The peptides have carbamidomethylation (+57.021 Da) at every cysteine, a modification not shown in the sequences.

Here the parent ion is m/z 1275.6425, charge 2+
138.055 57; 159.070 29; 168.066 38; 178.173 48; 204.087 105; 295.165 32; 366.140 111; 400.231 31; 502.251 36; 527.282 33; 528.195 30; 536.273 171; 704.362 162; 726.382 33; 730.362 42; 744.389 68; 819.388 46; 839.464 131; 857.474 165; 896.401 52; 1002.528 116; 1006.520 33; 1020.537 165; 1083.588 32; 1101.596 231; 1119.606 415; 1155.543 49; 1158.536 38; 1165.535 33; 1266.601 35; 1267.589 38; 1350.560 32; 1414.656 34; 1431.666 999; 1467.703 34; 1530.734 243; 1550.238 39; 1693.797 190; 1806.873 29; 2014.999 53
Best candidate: GSITSVQAIYVPADDLTDPAPATTF (90%)
Intensity explained: 76%
Cleavages seen: 7 of 24
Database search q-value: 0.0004
Neutral mass: 2549.270 Da
Cleavage: one end was not made by the enzyme
Order not shown by the fragments: G1-A8, P12-T17, P19-A20, P21-F25
Fragment annotation: y5 (536.273); y7 (704.362); y8 (819.388); y14 (1431.666); y15 (1530.734); y16 (1693.797); y17 (1806.873); b8 (744.389); b9 (857.474); b10 (1020.537); b11 (1119.606); b20 (2014.999); b6-H2O (527.282); b8-H2O (726.382); b9-H2O (839.464); b10-H2O (1002.528); b11-H2O (1101.596)

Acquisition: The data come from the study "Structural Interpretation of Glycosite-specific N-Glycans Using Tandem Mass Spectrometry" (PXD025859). Sample conditions: organism: Mus musculus; material: brain; treatment: hexosaminidase. Proteins were subjected to digestion with trypsin. Fragmentation: HCD; instrument: Orbitrap Fusion Lumos.